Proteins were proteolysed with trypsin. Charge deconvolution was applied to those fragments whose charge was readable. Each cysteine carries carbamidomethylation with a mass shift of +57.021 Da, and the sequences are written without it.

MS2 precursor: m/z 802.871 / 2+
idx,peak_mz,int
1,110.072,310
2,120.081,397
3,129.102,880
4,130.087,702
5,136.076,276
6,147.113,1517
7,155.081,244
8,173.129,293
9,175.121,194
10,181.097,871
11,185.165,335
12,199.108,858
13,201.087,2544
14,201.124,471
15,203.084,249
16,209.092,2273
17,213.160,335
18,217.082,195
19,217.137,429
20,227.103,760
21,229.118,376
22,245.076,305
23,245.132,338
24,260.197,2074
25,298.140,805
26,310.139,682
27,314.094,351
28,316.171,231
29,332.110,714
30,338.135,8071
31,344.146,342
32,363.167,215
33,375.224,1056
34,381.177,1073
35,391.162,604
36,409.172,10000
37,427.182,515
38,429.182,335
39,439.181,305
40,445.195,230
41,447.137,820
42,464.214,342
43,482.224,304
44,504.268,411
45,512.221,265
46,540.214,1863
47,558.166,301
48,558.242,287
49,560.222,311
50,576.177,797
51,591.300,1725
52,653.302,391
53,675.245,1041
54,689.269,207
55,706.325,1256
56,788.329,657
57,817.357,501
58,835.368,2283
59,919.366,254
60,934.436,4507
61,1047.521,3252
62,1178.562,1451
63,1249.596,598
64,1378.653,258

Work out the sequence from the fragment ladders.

For precursor m/z 802.871 and charge 2+: neutral mass 1603.727 Da.

The y-ion series, read from the C-terminus, with a start of 19.018 (water plus a proton):
y1 147.113: +128.095 = K
y2 260.197: +113.084 = L/I
y3 375.224: +115.027 = D
y4 504.268: +129.044 = E
y5 591.300: +87.032 = S
y6 706.325: +115.025 = D
y7 835.368: +129.043 = E
y8 934.436: +99.068 = V
y9 1047.521: +113.085 = L/I
y10 1178.562: +131.041 = M
y11 1249.596: +71.034 = A
From the last y ion to the intact peptide (MH+): 355.14 = residues not identified by this step

b series, read from the N-terminus, beginning at a proton (1.007):
b2 227.103: +226.096 = a gap consistent with E + P
b4 427.182: +200.079 = a gap consistent with A + E

The complement of y 1249.596 lies 129.04 from b 227.103: E

What the steps support is {226.096}EAMLVEDSEDLK; they leave the rest open. Read L as L or I.

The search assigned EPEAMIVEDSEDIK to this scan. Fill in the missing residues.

The gap of 226.096 is EP, calculated 226.095.
Whole peptide: calculated 1603.729 Da, measured 1603.727.

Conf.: 0.99
Matched peaks: 409.172: b4-H2O, 338.135: b3-H2O, 934.436: y8, 1047.521: y9, 201.087: internal EA, 835.368: y7, 209.092: b2-H2O, 260.197: y2, 540.214: b5-H2O, 591.300: y5, 147.113: y1, 1178.562: y10, 706.325: y6, 375.224: y3, 129.102: y1-H2O, 199.108: a2, 447.137: internal DSED, 298.140: internal PEA, 227.103: b2, 332.110: internal EDS, 130.087: y1-NH3, 1249.596: y11, 427.182: b4, 817.357: y7-H2O, 201.124: internal VE-CO, 217.137: internal MI-CO, 504.268: y4, 653.302: b6-H2O, 229.118: internal VE, 344.146: internal VED, 245.132: internal MI, 429.182: internal PEAM, 185.165: internal IV-CO, 213.160: internal IV, 245.076: internal ED, 203.084: internal AM, 316.171: internal AMI, 445.195: internal SEDI, 217.082: internal SE